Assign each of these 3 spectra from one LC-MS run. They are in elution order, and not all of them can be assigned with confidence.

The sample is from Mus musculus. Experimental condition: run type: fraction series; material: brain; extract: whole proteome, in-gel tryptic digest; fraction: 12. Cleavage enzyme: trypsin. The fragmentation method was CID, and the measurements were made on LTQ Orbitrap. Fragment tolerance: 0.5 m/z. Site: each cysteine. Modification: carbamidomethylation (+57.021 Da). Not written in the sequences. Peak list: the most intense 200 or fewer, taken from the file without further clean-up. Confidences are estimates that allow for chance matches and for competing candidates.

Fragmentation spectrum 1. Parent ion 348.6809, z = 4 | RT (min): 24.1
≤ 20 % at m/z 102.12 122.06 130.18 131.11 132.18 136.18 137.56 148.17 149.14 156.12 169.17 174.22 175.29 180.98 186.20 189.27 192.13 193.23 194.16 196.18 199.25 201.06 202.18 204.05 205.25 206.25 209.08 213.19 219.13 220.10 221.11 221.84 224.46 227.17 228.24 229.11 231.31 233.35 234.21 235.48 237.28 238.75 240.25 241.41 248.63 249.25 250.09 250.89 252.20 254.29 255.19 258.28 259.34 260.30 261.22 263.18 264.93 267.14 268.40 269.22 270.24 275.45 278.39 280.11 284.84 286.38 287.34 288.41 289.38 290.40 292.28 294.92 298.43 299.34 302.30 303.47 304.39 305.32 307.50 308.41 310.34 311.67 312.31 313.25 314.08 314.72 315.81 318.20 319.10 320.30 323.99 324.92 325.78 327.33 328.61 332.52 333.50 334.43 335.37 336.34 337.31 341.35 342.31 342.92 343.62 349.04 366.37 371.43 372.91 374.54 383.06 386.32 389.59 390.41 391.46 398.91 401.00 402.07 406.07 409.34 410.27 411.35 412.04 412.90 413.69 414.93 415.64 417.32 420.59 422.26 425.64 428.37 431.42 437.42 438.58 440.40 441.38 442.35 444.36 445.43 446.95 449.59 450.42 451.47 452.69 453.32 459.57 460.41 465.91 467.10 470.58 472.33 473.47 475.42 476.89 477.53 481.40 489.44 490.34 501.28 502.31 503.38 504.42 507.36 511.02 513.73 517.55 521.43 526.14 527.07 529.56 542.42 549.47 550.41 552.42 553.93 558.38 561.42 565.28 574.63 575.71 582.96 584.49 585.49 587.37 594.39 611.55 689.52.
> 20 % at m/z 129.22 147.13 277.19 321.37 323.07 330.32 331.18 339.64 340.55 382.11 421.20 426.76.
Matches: not identified

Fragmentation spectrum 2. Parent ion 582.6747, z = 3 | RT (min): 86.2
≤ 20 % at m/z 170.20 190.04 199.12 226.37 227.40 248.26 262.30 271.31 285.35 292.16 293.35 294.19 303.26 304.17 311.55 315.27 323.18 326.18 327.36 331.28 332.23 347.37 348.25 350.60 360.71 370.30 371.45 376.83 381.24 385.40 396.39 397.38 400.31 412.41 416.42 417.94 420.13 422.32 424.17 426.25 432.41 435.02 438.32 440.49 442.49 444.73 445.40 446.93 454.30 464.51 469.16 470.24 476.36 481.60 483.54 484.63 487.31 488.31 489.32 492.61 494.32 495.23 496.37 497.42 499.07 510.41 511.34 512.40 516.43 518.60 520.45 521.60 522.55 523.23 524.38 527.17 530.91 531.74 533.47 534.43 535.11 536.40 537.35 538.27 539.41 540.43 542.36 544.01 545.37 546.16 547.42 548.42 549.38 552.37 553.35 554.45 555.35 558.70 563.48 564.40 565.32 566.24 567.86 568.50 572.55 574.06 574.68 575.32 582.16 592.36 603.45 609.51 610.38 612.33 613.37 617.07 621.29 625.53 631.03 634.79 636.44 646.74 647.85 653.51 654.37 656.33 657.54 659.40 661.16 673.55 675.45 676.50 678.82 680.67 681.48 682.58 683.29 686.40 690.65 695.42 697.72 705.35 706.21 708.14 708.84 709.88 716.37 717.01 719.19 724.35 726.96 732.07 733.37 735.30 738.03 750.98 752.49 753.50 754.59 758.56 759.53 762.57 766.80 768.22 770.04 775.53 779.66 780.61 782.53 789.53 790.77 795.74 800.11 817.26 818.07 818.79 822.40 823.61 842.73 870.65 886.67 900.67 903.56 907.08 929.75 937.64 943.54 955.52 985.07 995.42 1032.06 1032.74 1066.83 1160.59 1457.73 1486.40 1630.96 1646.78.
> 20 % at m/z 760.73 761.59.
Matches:
1) ILVAVLVMPSPEGRHK	80%
Marked peaks: y14^2+ = 760.73 | y15^2+ = 817.26 | b2 = 227.40 | b7-18 = 690.65 | b9^2+ = 469.16

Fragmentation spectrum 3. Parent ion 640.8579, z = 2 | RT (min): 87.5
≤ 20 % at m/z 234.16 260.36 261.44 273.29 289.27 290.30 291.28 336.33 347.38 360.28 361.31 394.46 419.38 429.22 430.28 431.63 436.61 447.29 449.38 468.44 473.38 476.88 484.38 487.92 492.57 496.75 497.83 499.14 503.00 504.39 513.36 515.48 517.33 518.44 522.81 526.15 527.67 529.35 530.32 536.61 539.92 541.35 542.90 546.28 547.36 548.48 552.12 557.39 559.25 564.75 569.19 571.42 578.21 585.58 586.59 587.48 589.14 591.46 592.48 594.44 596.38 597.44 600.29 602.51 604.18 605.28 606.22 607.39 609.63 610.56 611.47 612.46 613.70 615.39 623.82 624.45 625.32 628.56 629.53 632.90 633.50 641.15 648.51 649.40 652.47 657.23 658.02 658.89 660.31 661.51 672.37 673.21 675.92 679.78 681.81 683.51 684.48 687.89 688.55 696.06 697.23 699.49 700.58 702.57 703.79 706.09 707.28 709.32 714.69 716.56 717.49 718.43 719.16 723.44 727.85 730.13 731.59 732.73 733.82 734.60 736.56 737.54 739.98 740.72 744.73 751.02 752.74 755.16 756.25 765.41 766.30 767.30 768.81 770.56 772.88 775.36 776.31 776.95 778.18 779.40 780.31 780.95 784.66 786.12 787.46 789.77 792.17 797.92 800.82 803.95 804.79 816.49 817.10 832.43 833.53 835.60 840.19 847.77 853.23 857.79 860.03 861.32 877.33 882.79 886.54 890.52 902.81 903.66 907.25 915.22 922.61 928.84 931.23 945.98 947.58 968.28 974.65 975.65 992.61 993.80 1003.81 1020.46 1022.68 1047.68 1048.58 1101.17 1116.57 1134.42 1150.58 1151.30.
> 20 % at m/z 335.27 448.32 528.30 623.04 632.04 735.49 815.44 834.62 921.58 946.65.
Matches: no peptide assigned